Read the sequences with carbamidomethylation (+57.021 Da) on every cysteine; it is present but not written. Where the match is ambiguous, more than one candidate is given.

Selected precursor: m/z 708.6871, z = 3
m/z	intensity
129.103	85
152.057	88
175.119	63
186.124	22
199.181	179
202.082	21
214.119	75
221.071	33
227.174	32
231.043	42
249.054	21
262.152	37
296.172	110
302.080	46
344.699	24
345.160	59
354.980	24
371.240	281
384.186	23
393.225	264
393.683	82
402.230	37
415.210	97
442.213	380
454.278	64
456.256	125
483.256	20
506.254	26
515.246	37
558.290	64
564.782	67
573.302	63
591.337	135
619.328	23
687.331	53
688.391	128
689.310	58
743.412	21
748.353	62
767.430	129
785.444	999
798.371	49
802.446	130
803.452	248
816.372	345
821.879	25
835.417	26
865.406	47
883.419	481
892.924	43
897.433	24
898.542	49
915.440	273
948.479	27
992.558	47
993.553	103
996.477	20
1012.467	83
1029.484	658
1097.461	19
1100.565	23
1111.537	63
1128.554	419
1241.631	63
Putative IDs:
1. KSNLDEEVNVIPPHT[Phospho]PVR, 0.99
Modified residues: phosphorylation on T15
Theoretical neutral mass: 2123.0412 Da
Share of listed intensity explained: 74%
Bonds covered: 11 of 17
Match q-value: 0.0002
From protein: Retinoblastoma-associated protein (RB1, P06400)
Protein positions: 359-376
Taxon: Homo sapiens
Observed mass: 2123.039 Da
Ion assignments:
| m/z | ion |
|---|---|
| 175.12 | y1 |
| 186.12 | y3^2 |
| 202.08 | internal SN |
| 214.12 | internal VN |
| 296.17 | y5-H3PO4^2 |
| 344.70 | y6-H3PO4^2 |
| 345.16 | y5^2 |
| 371.24 | y3 |
| 393.23 | y7-H3PO4^2 |
| 393.68 | y6^2 |
| 442.21 | y7^2 |
| 454.28 | y4-H3PO4 |
| 515.25 | b9^2 |
| 558.29 | b5 |
| 564.78 | b10^2 |
| 591.34 | y5-H3PO4 |
| 687.33 | b6 |
| 688.39 | y6-H3PO4 |
| 689.31 | y5 |
| 785.44 | y7-H3PO4 |
| 798.37 | b7-H2O |
| 816.37 | b7 |
| 865.41 | y7-H2O |
| 883.42 | y7 |
| 897.43 | b8-H2O |
| 915.44 | b8 |
| 1012.47 | b9-NH3 |
| 1029.48 | b9 |
| 1100.57 | a10 |
| 1111.54 | b10-NH3 |
| 1128.55 | b10 |
| 1241.63 | b11 |

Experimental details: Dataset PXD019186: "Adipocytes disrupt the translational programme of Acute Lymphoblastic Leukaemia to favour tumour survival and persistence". The biological source of the sample is Homo sapiens. Recorded for this sample: strain: Nalm-6; material: leukaemia cells isolated from co-culture; health: acute lymphoblastic leukaemia; medium: RPMI 1640 with 10% FBS; extract: phosphopeptides (TiO2 enrichment). Enzymatic digestion was performed using trypsin. The data come from Q Exactive.